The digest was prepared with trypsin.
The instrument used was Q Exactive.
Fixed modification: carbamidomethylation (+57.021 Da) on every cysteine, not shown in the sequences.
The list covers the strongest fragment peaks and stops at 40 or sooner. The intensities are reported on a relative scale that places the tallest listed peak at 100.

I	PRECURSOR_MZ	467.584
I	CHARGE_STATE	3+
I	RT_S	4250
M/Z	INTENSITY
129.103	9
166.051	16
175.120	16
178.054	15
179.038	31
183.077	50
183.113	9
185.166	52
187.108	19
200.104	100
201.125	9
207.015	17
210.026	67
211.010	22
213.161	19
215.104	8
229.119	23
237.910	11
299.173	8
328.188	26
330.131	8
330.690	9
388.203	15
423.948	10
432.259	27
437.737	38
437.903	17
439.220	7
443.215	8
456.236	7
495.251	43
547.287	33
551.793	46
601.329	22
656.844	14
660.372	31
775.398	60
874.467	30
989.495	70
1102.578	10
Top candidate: AQVLDVDIDKER
Estimated confidence: confident
Mods: none; Monoisotopic mass: 1399.7307 Da; Backbone bonds with an ion: 9 of 11; Order not fixed by the main ion series: A1-Q2, K10-E11
Matched peaks: 175.120 y(1), 432.259 y(3), 547.287 y(4), 660.372 y(5), 330.690 y(5)(2+), 775.398 y(6), 388.203 y(6)(2+), 874.467 y(7), 437.737 y(7)(2+), 989.495 y(8), 495.251 y(8)(2+), 1102.578 y(9), 551.793 y(9)(2+), 601.329 y(10)(2+), 200.104 b(2), 299.173 b(3), 656.844 y(11)-NH3(2+), 183.077 b(2)-NH3, 185.166 int(VL-CO), 187.108 int(DV-CO), 201.125 int(LD-CO), 213.161 int(VL), 215.104 int(DV), 229.119 int(LD), 328.188 int(VLD), 330.131 int(DVD), 443.215 int(LDVD)